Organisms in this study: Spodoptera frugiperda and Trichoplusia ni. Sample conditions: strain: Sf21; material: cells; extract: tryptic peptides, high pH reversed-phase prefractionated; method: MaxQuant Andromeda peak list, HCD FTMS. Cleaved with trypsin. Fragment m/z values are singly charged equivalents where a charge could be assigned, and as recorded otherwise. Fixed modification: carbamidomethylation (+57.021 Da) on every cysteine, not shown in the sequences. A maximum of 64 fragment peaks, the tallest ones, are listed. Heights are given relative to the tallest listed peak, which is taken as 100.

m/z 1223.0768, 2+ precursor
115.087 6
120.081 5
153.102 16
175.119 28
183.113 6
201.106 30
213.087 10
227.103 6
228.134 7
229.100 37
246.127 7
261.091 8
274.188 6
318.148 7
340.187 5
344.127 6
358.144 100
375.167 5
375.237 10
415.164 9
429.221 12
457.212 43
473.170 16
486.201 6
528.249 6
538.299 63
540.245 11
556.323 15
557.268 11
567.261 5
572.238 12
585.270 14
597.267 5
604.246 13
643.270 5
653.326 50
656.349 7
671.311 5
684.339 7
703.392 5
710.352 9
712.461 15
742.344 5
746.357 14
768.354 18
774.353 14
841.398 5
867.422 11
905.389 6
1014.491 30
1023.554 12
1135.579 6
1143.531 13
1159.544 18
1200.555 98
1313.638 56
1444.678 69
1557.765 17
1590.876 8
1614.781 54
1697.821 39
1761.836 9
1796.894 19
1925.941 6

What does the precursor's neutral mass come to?
Mass (neutral) 2444.139 Da, computed as (m/z − 1.00728) × 2.

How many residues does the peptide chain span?
22 amino acid residues.

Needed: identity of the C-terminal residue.
Arginine, written R.

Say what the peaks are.
175.119: y1 +R
274.188: y2 +V
375.237: y3 +T
538.299: y4 +Y
653.326: y5 +D
768.354: y6 +D
867.422: y7 +V
1014.491: y8 +F
1143.531: y9 +E
1200.555: y10 +G
1313.638: y11 +L
1444.678: y12 +M
1557.765: y13 +L
1614.781: y14 +G
228.134: b3 +AGV
585.270: b6 +PME
684.339: b7 +V
1697.821: y15-CH4SO
1796.894: y16-CH4SO
1925.941: y17-CH4SO
567.261: b6-H2O
656.349: a7
201.106: PM-CO internal
229.100: PM internal
261.091: ME internal
318.148: M(+15.99)GL internal
358.144: PME internal
457.212: VPME internal
604.246: PMEVM(+15.99) internal
120.081: F immonium

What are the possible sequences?
AGVPMEVM(+15.99)GLMLGEFVDDYTVR, firm, 99%

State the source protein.
26S proteasome non-ATPase regulatory subunit 14 (LOC118281829, A0A2H1VXS1, Spodoptera frugiperda), residues 48 to 69.